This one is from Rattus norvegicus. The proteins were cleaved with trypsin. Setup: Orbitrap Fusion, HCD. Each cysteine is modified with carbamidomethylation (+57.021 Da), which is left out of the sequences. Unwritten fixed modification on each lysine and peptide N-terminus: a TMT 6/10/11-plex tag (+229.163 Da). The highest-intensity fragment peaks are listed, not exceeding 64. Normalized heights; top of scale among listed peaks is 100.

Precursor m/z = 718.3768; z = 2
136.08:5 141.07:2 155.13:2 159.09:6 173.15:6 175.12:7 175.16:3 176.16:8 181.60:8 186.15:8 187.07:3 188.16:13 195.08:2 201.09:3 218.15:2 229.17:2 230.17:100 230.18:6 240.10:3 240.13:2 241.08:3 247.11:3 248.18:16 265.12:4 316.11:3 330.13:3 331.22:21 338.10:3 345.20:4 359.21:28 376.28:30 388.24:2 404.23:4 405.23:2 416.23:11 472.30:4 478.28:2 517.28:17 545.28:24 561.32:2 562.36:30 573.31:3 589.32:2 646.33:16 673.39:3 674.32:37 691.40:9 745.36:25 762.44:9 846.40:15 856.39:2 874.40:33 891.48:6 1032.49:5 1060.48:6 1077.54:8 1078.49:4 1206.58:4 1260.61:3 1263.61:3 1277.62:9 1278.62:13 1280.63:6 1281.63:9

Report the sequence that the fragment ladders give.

Precursor: m/z 718.3768; charge: 2+; neutral mass: 1434.739 Da.

From a start of water plus a proton (19.018), the y ions read from the C-terminal end:
y1 376.28: +357.26 = K(+229.16)
y2 562.36: +186.08 = W
y3 691.40: +129.04 = E
y4 762.44: +71.04 = A
y5 891.48: +129.04 = E
y(n) 1077.54: +186.06 = a mass that would fit W, or A + D, or E + G
Taking the last y ion from MH+ leaves 358.21 = E with the terminal +229.16

b ions read from the N-terminal end; the starting point is a proton (1.007):
b1 359.21: +358.20 = E with the terminal +229.16
b2 416.23: +57.02 = G
b3 545.28: +129.05 = E
b4 674.32: +129.04 = E
b5 745.36: +71.04 = A
b6 874.40: +129.04 = E
b7 1060.48: +186.08 = W
Step from the final b ion to the whole peptide (MH+ - H2O): 357.26 = K(+229.16)

Result: EGEEAEWK, 1434.740 Da (calculated).

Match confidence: confident
What each peak is: {"159.09": "immonium W", "187.07": "int(GE)", "201.09": "int(EA)", "230.17": "cleaved tag", "316.11": "int(GEE)", "330.13": "int(EEA)", "331.22": "a1", "359.21": "b1", "376.28": "y1", "388.24": "a2", "416.23": "b2", "517.28": "a3", "545.28": "b3", "562.36": "y2", "646.33": "a4", "673.39": "y3-H2O", "674.32": "b4", "691.40": "y3", "745.36": "b5", "762.44": "y4", "846.40": "a6", "856.39": "b6-H2O", "874.40": "b6", "891.48": "y5", "1032.49": "a7", "1060.48": "b7", "1077.54": "y7"}